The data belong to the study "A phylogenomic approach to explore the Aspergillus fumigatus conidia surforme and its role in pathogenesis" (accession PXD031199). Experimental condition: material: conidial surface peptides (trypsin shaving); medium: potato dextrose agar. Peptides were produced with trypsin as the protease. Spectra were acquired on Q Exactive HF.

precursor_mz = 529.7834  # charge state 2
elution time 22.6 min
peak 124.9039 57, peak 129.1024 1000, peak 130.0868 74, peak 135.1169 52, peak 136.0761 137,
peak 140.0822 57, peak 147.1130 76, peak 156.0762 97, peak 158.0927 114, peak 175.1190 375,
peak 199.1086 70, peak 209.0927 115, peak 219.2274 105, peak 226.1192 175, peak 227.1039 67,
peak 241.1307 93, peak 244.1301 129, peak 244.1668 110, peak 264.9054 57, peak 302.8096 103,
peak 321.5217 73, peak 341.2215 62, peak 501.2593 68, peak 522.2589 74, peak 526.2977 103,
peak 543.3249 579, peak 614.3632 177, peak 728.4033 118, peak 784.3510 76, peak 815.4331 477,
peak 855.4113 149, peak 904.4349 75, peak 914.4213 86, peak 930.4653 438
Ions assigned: 175.12 = y1 | 543.32 = y5 | 614.36 = y6 | 728.40 = y7 | 815.43 = y8 | 930.47 = y9 | 244.13 = b2 | 158.09 = y1-NH3 | 526.30 = y5-NH3 | 226.12 = b2-H2O | 227.10 = b2-NH3
Rank 1: KDSNAPIGTR (almost certain)
Mods: none
Elemental formula: C43H75N15O16
Mass error: +0.6 ppm
Matched intensity: 49%
Cleavages seen: 6 of 9
From protein: Glucose-repressible gene protein (ALT_7230, A0AAN5YLY5)
Position in protein: 32-41
Termini: one end was not made by the enzyme
Residues whose order the peaks leave open: P6-T9